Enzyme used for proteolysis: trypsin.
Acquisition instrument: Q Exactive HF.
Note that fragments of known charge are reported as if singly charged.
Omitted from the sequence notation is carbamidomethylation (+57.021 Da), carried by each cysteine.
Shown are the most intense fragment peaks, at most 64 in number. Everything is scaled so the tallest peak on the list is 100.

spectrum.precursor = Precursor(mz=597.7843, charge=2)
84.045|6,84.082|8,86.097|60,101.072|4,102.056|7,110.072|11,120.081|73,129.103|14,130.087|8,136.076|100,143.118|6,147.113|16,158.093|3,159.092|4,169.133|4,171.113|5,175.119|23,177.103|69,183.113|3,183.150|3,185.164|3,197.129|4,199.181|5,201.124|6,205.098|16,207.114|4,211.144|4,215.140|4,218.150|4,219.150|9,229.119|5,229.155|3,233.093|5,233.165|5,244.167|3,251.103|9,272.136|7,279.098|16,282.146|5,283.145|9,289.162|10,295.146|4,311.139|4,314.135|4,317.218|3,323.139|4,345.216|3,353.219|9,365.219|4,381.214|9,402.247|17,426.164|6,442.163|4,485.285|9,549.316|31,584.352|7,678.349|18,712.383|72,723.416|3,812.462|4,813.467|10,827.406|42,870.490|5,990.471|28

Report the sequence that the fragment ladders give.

Neutral mass 1193.554 Da (precursor m/z 597.7843, 2+).

y ions: C-terminus first, starting mass water plus a proton (19.018):
y1 175.119: +156.101 = R
y2 289.162: +114.043 = N
y3 402.247: +113.085 = L/I
y4 549.316: +147.069 = F
y5 712.383: +163.067 = Y
y6 827.406: +115.023 = D
y7 990.471: +163.065 = Y
Mass difference, last y ion to MH+: 204.09 = a gap, perhaps F + G

What the steps support is [204.09]YDYFLNR; they leave the rest open. Read L as L or I.

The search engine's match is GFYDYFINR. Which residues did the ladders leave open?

204.09 = GF (calculated 204.090)
Peptide mass: 1193.551 Da (calculated).

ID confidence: very strong
Peak labels:
  175.119 y1
  289.162 y2
  402.247 y3
  549.316 y4
  712.383 y5
  827.406 y6
  990.471 y7
  205.098 b2
  158.093 y1-NH3
  272.136 y2-NH3
  177.103 a2
  251.103 int. YD-CO
  279.098 int. YD
  283.145 int. FY-CO
  311.139 int. FY
  426.164 int. FYD
  442.163 int. YDY
  86.097 imm(L/I)
  120.081 imm(F)
  136.076 imm(Y)